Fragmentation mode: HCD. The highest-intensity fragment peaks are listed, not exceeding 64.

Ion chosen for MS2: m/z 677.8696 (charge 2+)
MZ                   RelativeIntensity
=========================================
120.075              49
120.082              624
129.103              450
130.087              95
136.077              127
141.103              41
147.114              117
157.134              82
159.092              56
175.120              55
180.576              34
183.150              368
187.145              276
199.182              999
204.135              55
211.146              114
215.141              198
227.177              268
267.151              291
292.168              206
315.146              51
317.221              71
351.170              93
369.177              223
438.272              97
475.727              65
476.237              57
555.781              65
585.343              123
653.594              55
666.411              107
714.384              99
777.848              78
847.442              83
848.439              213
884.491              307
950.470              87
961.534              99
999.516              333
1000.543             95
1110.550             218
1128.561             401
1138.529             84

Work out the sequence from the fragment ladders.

Taking the precursor at m/z 677.8696 with its charge of 2+, we get a neutral mass of 1353.725 Da.

y ions, from the C-terminus, starting at water plus a proton (19.018):
y1 147.114: +128.096 = K
y3 438.272: +291.158 = possibly K + Y
y4 585.343: +147.071 = F
y5 714.384: +129.041 = E
y7 884.491: +170.107 = possibly A + V, or G + L/I
y8 999.516: +115.025 = D
y9 1128.561: +129.045 = E
Going from the last y ion to the whole peptide (MH+): 226.17 = perhaps L/I + L/I

Sequence with mass gaps: [226.17]ED[170.107]EF[291.158]K.

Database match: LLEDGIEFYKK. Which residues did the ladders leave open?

- LL: calculated 226.168, observed 226.17
- GI: calculated 170.106, observed 170.107
- YK: calculated 291.158, observed 291.158
Total: 1353.718 Da calculated, 1353.725 Da from the precursor.

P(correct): 99%
Annotated peaks: 147.11 = y(1); 438.27 = y(3); 585.34 = y(4); 714.38 = y(5); 884.49 = y(7); 999.52 = y(8); 1128.56 = y(9); 227.18 = b(2); 129.10 = y(1)-H2O; 130.09 = y(1)-NH3; 1110.55 = y(9)-H2O; 555.78 = y(9)-H2O²⁺; 199.18 = a(2); 292.17 = internal YK; 120.08 = imm. F; 136.08 = imm. Y